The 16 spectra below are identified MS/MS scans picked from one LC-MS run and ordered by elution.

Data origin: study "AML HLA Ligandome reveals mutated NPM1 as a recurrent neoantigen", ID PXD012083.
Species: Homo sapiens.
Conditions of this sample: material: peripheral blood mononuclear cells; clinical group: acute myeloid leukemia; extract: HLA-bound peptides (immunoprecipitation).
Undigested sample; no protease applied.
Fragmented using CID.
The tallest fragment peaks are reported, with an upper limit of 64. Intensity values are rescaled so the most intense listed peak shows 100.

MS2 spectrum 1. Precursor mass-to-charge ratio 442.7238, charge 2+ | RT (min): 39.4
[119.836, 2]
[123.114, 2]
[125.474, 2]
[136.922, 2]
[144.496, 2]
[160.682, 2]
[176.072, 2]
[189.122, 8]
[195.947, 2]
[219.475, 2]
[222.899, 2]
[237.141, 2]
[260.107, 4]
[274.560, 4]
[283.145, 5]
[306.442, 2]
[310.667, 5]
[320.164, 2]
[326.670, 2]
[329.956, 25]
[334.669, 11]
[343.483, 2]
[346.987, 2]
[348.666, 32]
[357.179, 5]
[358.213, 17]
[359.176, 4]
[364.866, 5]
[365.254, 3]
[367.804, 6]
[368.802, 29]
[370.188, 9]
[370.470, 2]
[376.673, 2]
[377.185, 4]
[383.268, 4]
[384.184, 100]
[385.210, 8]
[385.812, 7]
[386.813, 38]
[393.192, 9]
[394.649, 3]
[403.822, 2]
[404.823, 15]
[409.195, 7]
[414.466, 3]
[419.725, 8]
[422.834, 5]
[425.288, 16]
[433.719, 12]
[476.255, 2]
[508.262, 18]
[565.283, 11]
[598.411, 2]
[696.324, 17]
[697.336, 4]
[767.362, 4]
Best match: DRHVGMAV
Match probability: 0.99
Modifications: none
Mass error: -0.4 ppm
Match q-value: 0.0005
From protein: Proteasome subunit alpha type-3 (PSMA3, P25788)
Annotation:
y2 189.122
int. GMA 260.107
b5++ 283.145
y3 320.164
b6++ 348.666
y4-H2O 359.176
y4 377.185
b7++ 384.184
y7++ 385.210
b3 409.195
p-H2O++ 433.719
y5 476.255
b4 508.262
b5 565.283
b6 696.324
b7 767.362

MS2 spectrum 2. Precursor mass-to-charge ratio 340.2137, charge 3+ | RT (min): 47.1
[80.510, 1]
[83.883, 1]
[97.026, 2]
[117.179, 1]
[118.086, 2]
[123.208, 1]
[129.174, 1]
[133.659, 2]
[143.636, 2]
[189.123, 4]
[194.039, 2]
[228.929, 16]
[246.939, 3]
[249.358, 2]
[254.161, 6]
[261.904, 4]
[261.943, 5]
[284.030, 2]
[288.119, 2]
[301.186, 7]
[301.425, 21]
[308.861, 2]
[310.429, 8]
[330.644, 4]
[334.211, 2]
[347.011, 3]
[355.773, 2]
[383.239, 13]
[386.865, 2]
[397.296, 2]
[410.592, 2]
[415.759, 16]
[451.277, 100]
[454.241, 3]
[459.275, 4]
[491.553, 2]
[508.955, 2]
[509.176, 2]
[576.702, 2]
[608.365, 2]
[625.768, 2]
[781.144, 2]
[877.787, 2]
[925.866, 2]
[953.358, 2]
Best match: RPHRGILAV
Match probability: 0.90
Modifications: none
Mass error: -0.3 ppm
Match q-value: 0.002
From protein: Unconventional myosin-Ig (MYO1G, B0I1T2)
Annotation:
y1 118.086
y2 189.123
b2 254.161
p-H2O+++ 334.211
y7++ 383.239
b7++ 415.759
b8++ 451.277

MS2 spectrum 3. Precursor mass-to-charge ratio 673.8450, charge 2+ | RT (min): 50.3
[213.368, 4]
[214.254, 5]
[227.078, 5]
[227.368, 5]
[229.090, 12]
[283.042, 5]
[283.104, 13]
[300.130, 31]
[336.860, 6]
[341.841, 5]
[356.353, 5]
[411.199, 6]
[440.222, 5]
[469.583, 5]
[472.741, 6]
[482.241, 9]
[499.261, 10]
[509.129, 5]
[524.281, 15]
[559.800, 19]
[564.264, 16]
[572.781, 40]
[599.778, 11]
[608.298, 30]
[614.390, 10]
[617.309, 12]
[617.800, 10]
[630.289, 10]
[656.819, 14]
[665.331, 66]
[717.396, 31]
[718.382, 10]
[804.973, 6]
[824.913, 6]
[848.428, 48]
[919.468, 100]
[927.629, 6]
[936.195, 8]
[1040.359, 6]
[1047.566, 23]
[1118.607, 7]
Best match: NNAKAMSARAEAI
Match probability: 0.99
Modifications: none
Mass error: -1.3 ppm
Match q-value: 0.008
From protein: Large ribosomal subunit protein eL29 (RPL29, P47914)
Annotation:
b2 229.090
b3-NH3 283.104
b3 300.130
b4-NH3 411.199
b9++ 472.741
b5-NH3 482.241
b5 499.261
y10++ 524.281
y11++ 559.800
b11-NH3++ 564.264
b11++ 572.781
b12-NH3++ 599.778
b12++ 608.298
p-NH3++ 665.331
y7 717.396
y8 848.428
y9 919.468
y10 1047.566
y11 1118.607

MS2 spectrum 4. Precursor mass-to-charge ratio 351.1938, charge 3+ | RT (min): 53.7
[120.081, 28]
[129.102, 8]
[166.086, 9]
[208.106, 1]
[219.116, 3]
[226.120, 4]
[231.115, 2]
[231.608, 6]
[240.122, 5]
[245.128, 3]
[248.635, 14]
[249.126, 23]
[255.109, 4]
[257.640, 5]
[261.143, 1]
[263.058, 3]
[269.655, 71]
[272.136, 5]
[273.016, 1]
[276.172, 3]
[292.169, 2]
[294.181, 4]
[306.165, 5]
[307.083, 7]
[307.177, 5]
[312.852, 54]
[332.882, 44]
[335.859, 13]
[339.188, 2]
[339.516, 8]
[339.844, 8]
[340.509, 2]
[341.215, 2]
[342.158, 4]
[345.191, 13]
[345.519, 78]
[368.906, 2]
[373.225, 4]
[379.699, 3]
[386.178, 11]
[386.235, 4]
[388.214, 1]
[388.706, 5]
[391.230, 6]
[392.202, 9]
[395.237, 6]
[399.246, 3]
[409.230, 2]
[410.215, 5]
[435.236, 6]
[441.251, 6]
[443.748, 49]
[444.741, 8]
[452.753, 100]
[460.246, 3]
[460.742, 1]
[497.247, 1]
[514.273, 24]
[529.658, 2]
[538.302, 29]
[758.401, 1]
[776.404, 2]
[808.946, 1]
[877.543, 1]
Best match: DRNKPFKF
Match probability: 0.99
Modifications: none
Mass error: -1.4 ppm
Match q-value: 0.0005
Annotation:
imm. F 120.081
y1 166.086
int. PF 245.128
b4-H2O++ 248.635
b4-NH3++ 249.126
b2-NH3 255.109
b4++ 257.640
y4-NH3++ 261.143
y4++ 269.655
b2 272.136
y2-H2O 276.172
y2 294.181
b5++ 306.165
y7+++ 312.852
p-H2O+++ 345.191
p-NH3+++ 345.519
int. KPF 373.225
b6++ 379.699
b3 386.178
int. RNK 399.246
b7-NH3++ 435.236
y3 441.251
b7++ 443.748
b4-NH3 497.247
b4 514.273
y4 538.302
b6 758.401

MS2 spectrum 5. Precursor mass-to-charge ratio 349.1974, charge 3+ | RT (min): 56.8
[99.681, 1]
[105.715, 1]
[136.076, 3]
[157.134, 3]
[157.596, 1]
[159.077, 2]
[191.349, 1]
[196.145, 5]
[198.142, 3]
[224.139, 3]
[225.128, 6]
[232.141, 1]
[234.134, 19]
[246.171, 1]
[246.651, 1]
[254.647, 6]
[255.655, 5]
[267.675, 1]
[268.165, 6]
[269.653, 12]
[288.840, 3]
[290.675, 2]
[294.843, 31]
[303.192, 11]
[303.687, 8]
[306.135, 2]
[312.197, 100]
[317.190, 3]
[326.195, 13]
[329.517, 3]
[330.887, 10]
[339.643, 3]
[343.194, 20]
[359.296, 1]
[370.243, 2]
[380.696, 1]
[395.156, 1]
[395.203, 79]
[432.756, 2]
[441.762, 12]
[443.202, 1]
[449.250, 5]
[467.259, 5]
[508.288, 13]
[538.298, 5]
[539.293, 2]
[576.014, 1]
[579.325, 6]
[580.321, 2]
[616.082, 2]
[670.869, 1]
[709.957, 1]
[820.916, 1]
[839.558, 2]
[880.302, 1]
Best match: SPKPGALHPAA
Match probability: 0.90
Modifications: none
Mass error: -1.2 ppm
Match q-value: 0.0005
From protein: Voltage-dependent T-type calcium channel subunit alpha-1G (CACNA1G, O43497)
Annotation:
b5-H2O++ 225.128
b5++ 234.134
y5++ 254.647
b6++ 269.653
b7-H2O++ 317.190
b7++ 326.195
p-H2O+++ 343.194
y4 395.203
b5-H2O 449.250
b5 467.259
y5 508.288
b6 538.298
y6 579.325

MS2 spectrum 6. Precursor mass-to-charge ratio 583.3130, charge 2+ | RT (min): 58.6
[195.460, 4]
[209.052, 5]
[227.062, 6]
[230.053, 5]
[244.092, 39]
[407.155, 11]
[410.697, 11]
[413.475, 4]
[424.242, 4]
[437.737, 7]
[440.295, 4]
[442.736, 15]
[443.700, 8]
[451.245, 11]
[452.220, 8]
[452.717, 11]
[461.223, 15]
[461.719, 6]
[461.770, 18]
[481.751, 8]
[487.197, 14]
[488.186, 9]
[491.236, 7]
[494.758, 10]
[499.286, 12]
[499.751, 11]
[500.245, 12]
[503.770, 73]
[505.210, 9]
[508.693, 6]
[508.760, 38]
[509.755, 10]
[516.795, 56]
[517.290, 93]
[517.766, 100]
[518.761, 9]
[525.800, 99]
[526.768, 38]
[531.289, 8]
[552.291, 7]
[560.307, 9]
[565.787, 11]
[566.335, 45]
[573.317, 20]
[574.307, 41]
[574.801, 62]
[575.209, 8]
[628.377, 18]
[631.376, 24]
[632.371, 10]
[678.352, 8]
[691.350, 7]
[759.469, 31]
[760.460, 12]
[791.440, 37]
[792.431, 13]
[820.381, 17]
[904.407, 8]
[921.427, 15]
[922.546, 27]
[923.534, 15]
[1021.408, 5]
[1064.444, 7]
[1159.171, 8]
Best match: DQYKRETIL
Match probability: 0.99
Modifications: none
Mass error: -2.1 ppm
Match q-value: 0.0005
From protein: NBAS subunit of NRZ tethering complex (NBAS, A2RRP1)
Annotation:
b2-NH3 227.062
b2 244.092
b3 407.155
b6++ 410.697
b7-H2O++ 452.220
b7++ 461.223
y7++ 461.770
b8-H2O++ 508.760
y8-H2O++ 516.795
y8-NH3++ 517.290
b8++ 517.766
y8++ 525.800
p-H2O++ 574.307
p-NH3++ 574.801
y5 631.376
b5 691.350
y6 759.469
b7-NH3 904.407

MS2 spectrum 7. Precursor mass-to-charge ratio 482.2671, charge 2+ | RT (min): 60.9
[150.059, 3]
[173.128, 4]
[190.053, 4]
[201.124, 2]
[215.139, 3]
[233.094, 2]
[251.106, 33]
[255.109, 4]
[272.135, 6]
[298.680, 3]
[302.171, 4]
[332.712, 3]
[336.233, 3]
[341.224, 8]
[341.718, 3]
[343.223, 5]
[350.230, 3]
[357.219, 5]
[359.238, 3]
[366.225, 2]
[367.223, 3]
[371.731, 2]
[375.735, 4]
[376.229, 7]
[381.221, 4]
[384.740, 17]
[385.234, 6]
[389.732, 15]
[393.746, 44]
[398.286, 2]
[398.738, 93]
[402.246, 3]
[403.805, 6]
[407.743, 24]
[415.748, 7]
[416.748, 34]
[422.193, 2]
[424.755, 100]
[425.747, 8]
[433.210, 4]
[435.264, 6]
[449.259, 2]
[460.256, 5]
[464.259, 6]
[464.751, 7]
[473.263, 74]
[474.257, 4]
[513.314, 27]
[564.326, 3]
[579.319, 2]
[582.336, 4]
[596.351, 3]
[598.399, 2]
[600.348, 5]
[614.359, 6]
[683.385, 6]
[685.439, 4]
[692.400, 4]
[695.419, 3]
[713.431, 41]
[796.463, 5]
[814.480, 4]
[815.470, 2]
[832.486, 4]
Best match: DRLKSLTM
Match probability: 0.99
Modifications: none
Mass error: -2.3 ppm
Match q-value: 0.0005
Annotation:
y1 150.059
int. SL-CO 173.128
int. SL 201.124
int. LT 215.139
y2-H2O 233.094
y2 251.106
b2-NH3 255.109
b2 272.135
int. SLT 302.171
b6++ 357.219
int. RLK 398.286
b7-H2O++ 398.738
b7++ 407.743
y7-H2O++ 415.748
y7++ 424.755
y4-H2O 433.210
p-H2O++ 473.263
b4 513.314
y5 579.319
b5-H2O 582.336
b5 600.348
a6 685.439
y6 692.400
b6-H2O 695.419
b6 713.431
b7-H2O 796.463
b7 814.480

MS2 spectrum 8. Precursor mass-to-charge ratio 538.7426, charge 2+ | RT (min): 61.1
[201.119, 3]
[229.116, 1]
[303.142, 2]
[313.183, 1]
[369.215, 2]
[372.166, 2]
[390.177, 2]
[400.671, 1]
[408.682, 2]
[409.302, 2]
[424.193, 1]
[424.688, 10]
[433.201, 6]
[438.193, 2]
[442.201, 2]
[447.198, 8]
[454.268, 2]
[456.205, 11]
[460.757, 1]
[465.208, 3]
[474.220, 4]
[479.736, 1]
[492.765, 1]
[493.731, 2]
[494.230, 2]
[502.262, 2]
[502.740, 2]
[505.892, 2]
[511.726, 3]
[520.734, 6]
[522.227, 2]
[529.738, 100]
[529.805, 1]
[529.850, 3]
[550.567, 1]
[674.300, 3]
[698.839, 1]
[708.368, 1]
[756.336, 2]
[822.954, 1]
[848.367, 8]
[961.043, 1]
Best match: EVSSHFSHF
Match probability: 0.99
Modifications: none
Mass error: -1.5 ppm
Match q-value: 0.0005
From protein: Transcription factor TFIIIB component B'' homolog (BDP1, A6H8Y1)
Annotation:
b2 229.116
y2 303.142
y3-H2O 372.166
y3 390.177
y7++ 424.688
b8-H2O++ 447.198
b8++ 456.205
y8-H2O++ 465.208
y8++ 474.220
b5-H2O 522.227
p-H2O++ 529.738
y5 674.300
b7-H2O 756.336
y7 848.367

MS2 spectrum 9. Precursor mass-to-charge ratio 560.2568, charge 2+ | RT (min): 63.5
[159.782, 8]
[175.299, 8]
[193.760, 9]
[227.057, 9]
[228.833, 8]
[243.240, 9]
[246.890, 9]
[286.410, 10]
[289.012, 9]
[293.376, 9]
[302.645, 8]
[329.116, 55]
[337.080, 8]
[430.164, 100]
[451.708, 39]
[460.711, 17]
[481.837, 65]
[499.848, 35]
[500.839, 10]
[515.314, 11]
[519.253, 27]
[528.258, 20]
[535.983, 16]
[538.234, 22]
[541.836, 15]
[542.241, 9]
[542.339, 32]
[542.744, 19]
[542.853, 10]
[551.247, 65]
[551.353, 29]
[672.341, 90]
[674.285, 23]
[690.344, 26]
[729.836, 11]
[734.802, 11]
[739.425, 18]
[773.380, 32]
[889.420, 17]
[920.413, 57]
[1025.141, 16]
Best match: ETSKMITM[+15.9949]Y
Match probability: 0.98
Modifications: oxidation on M8
Mass error: +0.2 ppm
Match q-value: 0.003
From protein: Exportin-7 (XPO7, Q9UIA9)
Annotation:
y2 329.116
y3 430.164
b8-H2O++ 460.711
p-CH4SO++ 528.258
p-H2O++ 551.247
b6-H2O 672.341
y5 674.285
b6 690.344
b7-H2O 773.380
y7 889.420
b8-H2O 920.413

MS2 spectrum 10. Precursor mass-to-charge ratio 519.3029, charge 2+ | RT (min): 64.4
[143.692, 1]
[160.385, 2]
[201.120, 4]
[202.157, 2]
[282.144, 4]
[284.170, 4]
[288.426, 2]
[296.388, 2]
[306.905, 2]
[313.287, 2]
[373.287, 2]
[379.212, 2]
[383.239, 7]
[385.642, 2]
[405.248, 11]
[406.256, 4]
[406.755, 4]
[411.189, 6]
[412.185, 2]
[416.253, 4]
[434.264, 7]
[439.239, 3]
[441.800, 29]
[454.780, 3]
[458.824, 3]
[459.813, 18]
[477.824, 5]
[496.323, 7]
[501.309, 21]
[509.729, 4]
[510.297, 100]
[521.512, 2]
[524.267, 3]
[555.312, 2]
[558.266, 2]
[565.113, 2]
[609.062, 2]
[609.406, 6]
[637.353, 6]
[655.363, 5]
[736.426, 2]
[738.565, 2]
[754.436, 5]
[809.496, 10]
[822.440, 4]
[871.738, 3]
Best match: EVAELLVKH
Match probability: 0.99
Modifications: none
Mass error: -0.4 ppm
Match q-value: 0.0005
From protein: Poly [ADP-ribose] polymerase tankyrase-2 (TNKS2, Q9H2K2)
Annotation:
a2 201.120
b3-H2O 282.144
y2 284.170
y3 383.239
y7++ 405.248
b4-H2O 411.189
y8++ 454.780
y4 496.323
p-H2O++ 510.297
b5-H2O 524.267
y5 609.406
b6-H2O 637.353
b6 655.363
b7-H2O 736.426
b7 754.436

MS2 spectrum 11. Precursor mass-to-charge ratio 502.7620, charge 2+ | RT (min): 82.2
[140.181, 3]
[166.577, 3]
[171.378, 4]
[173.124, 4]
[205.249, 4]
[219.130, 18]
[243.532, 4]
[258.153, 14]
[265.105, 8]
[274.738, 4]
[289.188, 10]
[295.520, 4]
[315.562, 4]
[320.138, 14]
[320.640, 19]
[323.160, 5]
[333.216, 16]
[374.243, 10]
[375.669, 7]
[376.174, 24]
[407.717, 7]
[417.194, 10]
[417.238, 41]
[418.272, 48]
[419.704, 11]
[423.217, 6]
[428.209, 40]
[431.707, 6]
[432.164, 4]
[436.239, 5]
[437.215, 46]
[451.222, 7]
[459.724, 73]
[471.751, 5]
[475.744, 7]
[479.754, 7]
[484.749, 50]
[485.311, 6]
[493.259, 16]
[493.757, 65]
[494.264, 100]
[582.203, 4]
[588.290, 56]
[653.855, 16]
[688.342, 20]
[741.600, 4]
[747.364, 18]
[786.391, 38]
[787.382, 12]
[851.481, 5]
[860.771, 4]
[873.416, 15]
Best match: TRWGSPTSL
Match probability: 0.90
Modifications: none
Mass error: +0.7 ppm
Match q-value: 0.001
From protein: Neurobeachin-like protein 2 (NBEAL2, Q6ZNJ1)
Annotation:
y2 219.130
b2 258.153
y4 417.238
b8-H2O++ 428.209
b8++ 437.215
p-H2O++ 493.757
b5 588.290
y7 747.364
b7 786.391
b8 873.416

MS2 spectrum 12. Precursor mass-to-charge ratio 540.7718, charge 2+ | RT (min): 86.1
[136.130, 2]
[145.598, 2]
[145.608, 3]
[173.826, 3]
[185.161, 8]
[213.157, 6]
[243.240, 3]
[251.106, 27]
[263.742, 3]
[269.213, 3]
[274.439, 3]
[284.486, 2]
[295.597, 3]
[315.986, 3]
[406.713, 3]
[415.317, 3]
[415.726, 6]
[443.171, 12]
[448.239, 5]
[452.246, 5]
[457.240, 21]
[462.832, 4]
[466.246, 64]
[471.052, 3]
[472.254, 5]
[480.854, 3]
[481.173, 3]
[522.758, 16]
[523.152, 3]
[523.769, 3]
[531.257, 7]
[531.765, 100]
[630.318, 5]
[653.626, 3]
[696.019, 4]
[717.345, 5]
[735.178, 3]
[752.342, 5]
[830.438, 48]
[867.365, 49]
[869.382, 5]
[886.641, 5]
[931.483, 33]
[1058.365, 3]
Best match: DRLSASSLTM
Match probability: 0.95
Modifications: none
Mass error: +0.9 ppm
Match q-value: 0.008
From protein: Heterogeneous nuclear ribonucleoprotein U (HNRNPU, Q00839)
Annotation:
y2 251.106
b8-H2O++ 406.713
b8++ 415.726
b9-H2O++ 457.240
b9++ 466.246
b4 472.254
p-H2O++ 531.765
b6 630.318
b7 717.345
b8 830.438
b9 931.483

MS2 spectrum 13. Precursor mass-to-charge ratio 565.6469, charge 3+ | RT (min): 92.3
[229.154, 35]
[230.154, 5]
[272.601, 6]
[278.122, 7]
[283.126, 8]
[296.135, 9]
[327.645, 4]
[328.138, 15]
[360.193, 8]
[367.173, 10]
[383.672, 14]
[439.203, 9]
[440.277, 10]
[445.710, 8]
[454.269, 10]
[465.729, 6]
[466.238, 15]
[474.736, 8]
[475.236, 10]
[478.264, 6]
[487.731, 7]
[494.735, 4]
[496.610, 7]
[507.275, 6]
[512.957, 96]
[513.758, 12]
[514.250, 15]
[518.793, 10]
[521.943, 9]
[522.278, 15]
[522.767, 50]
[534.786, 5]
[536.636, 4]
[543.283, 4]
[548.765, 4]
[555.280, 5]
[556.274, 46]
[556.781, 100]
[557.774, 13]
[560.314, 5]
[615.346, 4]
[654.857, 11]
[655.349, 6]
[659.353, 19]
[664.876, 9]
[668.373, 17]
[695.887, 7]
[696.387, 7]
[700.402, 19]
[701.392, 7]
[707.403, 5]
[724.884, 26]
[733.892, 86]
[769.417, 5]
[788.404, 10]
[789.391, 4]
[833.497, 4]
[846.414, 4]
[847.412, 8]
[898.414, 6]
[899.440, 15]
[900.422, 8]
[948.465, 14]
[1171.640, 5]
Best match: SAHAVKISIEGNKMPL
Match probability: 0.90
Modifications: none
Mass error: +0.2 ppm
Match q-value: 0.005
From protein: Protein IWS1 homolog (IWS1, Q96ST2)
Annotation:
y2 229.154
b3-H2O 278.122
b3 296.135
y3 360.193
b4 367.173
b9++ 454.269
b5 466.238
y14+++ 512.957
b10++ 518.793
y15+++ 536.636
y11++ 615.346
y6 659.353
y12++ 664.876
b13++ 668.373
y13++ 700.402
b14-H2O++ 724.884
b14++ 733.892
y7 788.404

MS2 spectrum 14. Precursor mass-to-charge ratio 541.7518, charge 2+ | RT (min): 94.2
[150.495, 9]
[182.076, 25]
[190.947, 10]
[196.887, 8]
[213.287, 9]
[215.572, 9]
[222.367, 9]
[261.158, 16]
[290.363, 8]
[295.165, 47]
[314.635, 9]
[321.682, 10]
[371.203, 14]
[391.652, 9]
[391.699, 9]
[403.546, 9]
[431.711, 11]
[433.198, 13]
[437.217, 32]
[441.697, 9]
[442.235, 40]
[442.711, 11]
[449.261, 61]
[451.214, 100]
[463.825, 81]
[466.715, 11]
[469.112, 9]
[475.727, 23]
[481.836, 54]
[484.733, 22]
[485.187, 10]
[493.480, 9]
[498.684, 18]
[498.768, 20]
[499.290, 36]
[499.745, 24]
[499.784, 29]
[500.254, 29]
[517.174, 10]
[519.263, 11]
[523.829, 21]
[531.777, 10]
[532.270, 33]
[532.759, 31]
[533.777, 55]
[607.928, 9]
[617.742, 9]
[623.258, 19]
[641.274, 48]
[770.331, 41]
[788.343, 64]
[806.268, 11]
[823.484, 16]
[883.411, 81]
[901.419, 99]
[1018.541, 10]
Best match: EAM[+15.9949]HGVFLY
Match probability: 0.95
Modifications: oxidation on M3
Mass error: -1.1 ppm
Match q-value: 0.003
From protein: Methionine synthase (MTR, Q99707)
Annotation:
y2 295.165
y3 442.235
b8++ 451.214
b4 485.187
b6-H2O 623.258
b6 641.274
b7-H2O 770.331
b7 788.343
b8-H2O 883.411
b8 901.419

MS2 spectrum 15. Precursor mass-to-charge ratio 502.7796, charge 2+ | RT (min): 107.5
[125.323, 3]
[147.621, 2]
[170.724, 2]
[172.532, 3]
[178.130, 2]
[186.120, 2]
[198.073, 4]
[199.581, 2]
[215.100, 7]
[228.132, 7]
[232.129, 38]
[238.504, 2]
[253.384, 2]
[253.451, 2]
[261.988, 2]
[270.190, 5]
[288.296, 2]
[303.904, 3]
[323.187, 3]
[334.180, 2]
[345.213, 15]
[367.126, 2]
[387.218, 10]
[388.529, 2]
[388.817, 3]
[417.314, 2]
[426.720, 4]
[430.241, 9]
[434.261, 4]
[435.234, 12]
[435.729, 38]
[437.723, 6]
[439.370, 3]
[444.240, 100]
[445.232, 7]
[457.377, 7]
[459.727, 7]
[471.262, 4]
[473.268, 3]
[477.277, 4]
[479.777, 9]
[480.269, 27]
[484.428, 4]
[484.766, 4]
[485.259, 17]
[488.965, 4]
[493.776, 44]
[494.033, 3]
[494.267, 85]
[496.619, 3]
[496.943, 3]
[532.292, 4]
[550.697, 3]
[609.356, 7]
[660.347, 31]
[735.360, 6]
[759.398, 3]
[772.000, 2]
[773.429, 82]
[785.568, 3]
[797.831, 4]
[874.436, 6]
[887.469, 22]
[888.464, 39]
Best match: LRFDGALNV
Match probability: 0.99
Modifications: none
Mass error: -0.4 ppm
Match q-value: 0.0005
Annotation:
y2-NH3 215.100
int. LN 228.132
y2 232.129
b2 270.190
y3 345.213
b7++ 387.218
b8-H2O++ 435.234
b8-NH3++ 435.729
y8-NH3++ 437.723
b8++ 444.240
y5 473.268
p-H2O++ 493.776
p-NH3++ 494.267
b4 532.292
b6 660.347
y7 735.360
b7 773.429
y8-NH3 874.436
b8 887.469

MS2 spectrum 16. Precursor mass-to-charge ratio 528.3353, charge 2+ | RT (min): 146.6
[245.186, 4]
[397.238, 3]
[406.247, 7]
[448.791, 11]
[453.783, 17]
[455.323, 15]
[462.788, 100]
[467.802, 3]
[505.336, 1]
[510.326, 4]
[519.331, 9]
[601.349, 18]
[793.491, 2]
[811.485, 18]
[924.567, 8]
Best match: MRLSLPLLL
Match probability: 0.90
Modifications: none
Mass error: -1.2 ppm
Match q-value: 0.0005
From protein: Marginal zone B- and B1-cell-specific protein (MZB1, Q8WU39)
Annotation:
y2 245.186
b7-H2O++ 397.238
b7++ 406.247
b8-H2O++ 453.783
y4 455.323
b8++ 462.788
p-H2O++ 519.331
b5 601.349
b7 811.485
b8 924.567